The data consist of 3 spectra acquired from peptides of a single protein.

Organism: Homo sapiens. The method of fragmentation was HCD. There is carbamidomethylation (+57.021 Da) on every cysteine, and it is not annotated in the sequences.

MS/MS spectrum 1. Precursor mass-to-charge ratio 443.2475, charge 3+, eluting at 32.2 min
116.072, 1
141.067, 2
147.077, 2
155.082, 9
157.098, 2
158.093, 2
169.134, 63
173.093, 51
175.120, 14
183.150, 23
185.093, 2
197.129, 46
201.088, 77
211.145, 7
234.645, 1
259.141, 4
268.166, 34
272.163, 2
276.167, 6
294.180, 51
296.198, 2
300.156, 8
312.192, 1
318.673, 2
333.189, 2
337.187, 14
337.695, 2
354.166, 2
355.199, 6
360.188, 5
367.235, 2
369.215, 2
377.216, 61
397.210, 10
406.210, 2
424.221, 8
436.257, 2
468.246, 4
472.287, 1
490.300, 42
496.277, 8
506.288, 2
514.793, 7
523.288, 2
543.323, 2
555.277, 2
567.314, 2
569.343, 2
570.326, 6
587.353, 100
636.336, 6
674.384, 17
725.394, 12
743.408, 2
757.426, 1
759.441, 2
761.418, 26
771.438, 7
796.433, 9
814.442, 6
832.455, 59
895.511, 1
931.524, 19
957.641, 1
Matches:
1) AEVPVASSPITTR | 99%
Identified fragments:
157.098,int. SP-CO
158.093,y1-NH3
169.134,int. VP-CO
173.093,a2
175.120,y1
183.150,int. PI-CO
185.093,int. SP
197.129,int. VP
201.088,b2
211.145,int. PI
259.141,y2-NH3
268.166,int. PVA
272.163,a3
276.167,y2
294.180,y5(2+)
296.198,int. VPV
300.156,b3
312.192,int. PIT
337.695,y6(2+)
355.199,int. PVAS
360.188,y3-NH3
367.235,int. VPVA
369.215,a4
377.216,y3
397.210,b4
472.287,y4-H2O
490.300,y4
496.277,b5
514.793,y10(2+)
567.314,b6
569.343,y5-H2O
570.326,y5-NH3
587.353,y5
636.336,b7-H2O
674.384,y6
743.408,y7-H2O
761.418,y7
814.442,y8-H2O
832.455,y8
931.524,y9

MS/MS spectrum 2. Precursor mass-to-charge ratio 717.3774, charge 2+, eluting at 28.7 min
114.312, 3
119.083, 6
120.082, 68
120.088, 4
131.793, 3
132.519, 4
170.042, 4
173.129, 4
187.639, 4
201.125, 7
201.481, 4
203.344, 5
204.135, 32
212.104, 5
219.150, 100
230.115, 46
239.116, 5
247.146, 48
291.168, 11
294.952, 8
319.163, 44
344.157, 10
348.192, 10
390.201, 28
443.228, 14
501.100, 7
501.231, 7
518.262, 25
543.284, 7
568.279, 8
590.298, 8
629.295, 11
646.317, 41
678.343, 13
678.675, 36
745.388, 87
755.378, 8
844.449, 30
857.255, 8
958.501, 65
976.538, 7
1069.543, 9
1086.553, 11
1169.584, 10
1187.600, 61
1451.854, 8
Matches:
1) FVTQNVVQQAN(deam)GK | 99%
Identified fragments:
120.082,imm(F)
173.129,int. VT-CO
201.125,int. VT
204.135,y2
212.104,int. TQ-H2O
219.150,a2
230.115,int. TQ
247.146,b2
319.163,y3
344.157,int. TQN
348.192,b3
390.201,y4
443.228,int. VTQN
501.231,y5-NH3
518.262,y5
590.298,b5
629.295,y6-NH3
646.317,y6
745.388,y7
844.449,y8
958.501,y9
1069.543,y10-NH3
1086.553,y10
1169.584,y11-H2O
1187.600,y11

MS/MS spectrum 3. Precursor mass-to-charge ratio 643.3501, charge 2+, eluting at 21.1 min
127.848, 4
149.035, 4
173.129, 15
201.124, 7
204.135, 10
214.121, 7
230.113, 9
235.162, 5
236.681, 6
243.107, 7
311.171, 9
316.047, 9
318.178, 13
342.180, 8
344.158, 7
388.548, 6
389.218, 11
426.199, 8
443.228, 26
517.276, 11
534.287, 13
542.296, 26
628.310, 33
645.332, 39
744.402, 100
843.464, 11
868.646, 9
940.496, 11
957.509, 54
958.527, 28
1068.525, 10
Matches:
1) VTQNVVQQANGK | 99%
Identified fragments:
173.129,a2
201.124,b2
204.135,y2
214.121,int. NV
230.113,int. TQ
311.171,b3-H2O
318.178,y3
342.180,int. QNV
344.158,int. TQN
389.218,y4
426.199,b4-NH3
443.228,b4
517.276,y5
542.296,b5
628.310,y6-NH3
645.332,y6
744.402,y7
843.464,y8
940.496,y9-NH3
957.509,y9

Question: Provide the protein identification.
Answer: Cell division cycle protein 20 homolog B (CDC20B, Q86Y33).

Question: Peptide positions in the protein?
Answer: AEVPVASSPITTR (64-76), FVTQNVVQQANGK (169-181), VTQNVVQQANGK (170-181).

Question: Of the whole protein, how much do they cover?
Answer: Covered residues: 26/519 (5%).